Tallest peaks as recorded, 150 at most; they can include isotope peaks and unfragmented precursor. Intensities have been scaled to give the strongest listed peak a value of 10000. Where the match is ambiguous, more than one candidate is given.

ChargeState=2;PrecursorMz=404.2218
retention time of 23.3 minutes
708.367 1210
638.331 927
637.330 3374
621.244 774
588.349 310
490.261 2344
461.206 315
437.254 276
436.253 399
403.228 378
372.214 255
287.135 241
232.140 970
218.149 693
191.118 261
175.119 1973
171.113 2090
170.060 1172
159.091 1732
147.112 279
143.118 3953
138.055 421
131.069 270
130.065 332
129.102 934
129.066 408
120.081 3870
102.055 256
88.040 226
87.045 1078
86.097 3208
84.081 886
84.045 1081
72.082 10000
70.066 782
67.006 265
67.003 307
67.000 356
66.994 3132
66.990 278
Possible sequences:
1. VAFSVER: 0.95
PTMs: none | Monoisotopic mass: 806.4287 Da | Precursor error: +0.5 ppm | Bond coverage: 4 of 6 | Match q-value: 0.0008 | Protein: Tol-Pal system protein TolB (tolB, Q9A3H4) | Location: 259-265 | Organism: Caulobacter vibrioides | Observed mass: 806.429 Da
Peak labels: y1 (175.119), y4 (490.261), y5 (637.330), y6 (708.367), b2 (171.113), y2-NH3 (287.135), a2 (143.118), imm(V) (72.082), imm(E-H2O) (84.045), imm(E) (102.055), imm(F) (120.081), y5 isotope (638.331)

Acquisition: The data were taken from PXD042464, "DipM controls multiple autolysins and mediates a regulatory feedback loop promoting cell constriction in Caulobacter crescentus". The sample under study is from Caulobacter vibrioides. Experimental condition: strain: NA1000 derivative; material: cells; extract: anti-FLAG co-immunoprecipitation after formaldehyde crosslinking. Proteins were digested with trypsin. The instrument in this experiment was Q Exactive Plus; ions were fragmented by HCD.